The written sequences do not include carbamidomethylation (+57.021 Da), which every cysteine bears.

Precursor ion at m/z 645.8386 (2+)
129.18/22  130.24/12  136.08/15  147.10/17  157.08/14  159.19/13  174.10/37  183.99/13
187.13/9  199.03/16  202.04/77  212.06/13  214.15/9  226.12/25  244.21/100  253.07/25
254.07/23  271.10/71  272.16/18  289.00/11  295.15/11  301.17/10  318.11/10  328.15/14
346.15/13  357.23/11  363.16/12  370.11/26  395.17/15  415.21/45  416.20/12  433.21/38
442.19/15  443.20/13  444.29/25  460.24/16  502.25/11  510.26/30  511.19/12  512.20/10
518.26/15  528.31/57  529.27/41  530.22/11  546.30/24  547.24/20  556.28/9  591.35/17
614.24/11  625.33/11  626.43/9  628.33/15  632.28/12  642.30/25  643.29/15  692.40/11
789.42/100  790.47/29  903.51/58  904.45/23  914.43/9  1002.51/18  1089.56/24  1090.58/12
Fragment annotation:
| m/z | ion |
|---|---|
| 147.10 | y1 |
| 174.10 | a2 |
| 183.99 | b2-H2O |
| 202.04 | b2 |
| 226.12 | y2-H2O |
| 244.21 | y2 |
| 271.10 | b3-H2O |
| 289.00 | b3 |
| 357.23 | y3 |
| 370.11 | b4-H2O |
| 395.17 | y7²⁺ |
| 444.29 | y4 |
| 502.25 | b5 |
| 591.35 | y5 |
| 692.40 | y6 |
| 789.42 | y7 |
| 790.47 | y7 isotope |
| 903.51 | y8 |
| 904.45 | y8 isotope |
| 1002.51 | y9 |
| 1089.56 | y10 |
| 1090.58 | y10 isotope |
Ranking:
#1 NSSVNPTFSIPK, 99%
Elemental formula: C57H91N15O19
Calculated monoisotopic mass: 1289.6616 Da
Precursor error: +0.8 ppm
Protein match: Cryptochrome DASH (Tery_4538, Q10W56)
Protein positions: 165-176
Organism: Trichodesmium erythraeum
Precursor neutral mass: 1289.663 Da
Order not shown by the fragments: N1-S2

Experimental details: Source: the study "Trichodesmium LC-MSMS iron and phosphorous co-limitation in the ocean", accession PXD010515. The sample was taken from Trichodesmium erythraeum IMS101. The digestion used trypsin. Run on Orbitrap Fusion. Fragment m/z values are accurate only to about 0.5.